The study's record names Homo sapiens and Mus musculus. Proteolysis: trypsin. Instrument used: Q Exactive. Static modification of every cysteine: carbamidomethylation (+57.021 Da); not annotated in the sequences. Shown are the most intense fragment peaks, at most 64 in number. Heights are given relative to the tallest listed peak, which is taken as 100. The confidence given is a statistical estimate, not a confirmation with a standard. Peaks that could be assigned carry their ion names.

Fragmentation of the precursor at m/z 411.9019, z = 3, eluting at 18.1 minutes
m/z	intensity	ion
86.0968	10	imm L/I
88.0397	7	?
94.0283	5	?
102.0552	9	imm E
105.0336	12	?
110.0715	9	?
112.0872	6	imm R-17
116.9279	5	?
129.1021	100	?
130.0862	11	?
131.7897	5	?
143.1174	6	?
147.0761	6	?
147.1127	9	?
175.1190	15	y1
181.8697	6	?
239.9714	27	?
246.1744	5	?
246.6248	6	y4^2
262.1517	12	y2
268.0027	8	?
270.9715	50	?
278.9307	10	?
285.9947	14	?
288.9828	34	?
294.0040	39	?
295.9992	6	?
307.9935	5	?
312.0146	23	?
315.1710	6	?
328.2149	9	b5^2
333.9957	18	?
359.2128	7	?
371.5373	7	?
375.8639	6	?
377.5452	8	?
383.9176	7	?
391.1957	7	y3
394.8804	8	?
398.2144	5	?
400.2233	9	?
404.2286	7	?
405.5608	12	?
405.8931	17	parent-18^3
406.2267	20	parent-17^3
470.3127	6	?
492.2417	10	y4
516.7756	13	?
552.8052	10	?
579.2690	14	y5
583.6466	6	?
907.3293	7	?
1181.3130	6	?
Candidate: KRKLESTESR
P(correct): 99%
Not ruled out: none found
Elemental formula: C50H92N18O18; Matched intensity: 20%; Backbone bonds with an ion: 5 of 9; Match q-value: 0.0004; Source protein: Prelamin-A/C (LMNA, P02545); Protein positions: 418-427; Precursor neutral mass: 1232.684 Da; Order not fixed by the main ion series: K1-E5